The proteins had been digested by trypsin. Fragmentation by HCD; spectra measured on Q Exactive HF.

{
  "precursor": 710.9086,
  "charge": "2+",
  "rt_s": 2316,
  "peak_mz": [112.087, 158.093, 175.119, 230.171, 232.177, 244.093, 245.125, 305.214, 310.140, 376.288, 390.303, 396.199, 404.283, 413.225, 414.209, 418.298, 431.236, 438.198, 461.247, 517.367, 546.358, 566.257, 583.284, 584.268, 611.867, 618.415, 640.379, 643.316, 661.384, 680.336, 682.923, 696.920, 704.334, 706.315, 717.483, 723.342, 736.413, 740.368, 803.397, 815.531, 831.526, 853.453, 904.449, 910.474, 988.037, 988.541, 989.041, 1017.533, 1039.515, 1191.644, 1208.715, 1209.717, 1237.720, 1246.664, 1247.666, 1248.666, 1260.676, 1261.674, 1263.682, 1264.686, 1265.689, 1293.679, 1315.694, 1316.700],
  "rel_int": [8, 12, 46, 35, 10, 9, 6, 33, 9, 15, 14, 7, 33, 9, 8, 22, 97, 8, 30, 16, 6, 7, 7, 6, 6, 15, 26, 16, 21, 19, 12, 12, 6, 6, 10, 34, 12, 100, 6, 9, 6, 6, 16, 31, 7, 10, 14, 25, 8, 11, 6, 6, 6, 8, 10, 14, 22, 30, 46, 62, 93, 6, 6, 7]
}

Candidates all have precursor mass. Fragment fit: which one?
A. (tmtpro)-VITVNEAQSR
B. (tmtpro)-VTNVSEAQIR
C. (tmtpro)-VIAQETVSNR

Choice A ((tmtpro)-VITVNEAQSR).

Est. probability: 0.99
Fragment assignments:
- R-NH3 immonium, 112.087
- y(1)-NH3, 158.093
- y(1), 175.119
- y(2)-NH3, 245.125
- whole tag, 305.214
- a(1), 376.288
- b(1), 404.283
- y(4), 461.247
- b(2), 517.367
- b(3), 618.415
- y(6), 704.334
- b(4), 717.483
- y(7), 803.397
- b(5), 831.526
- y(8), 904.449
- y(9), 1017.533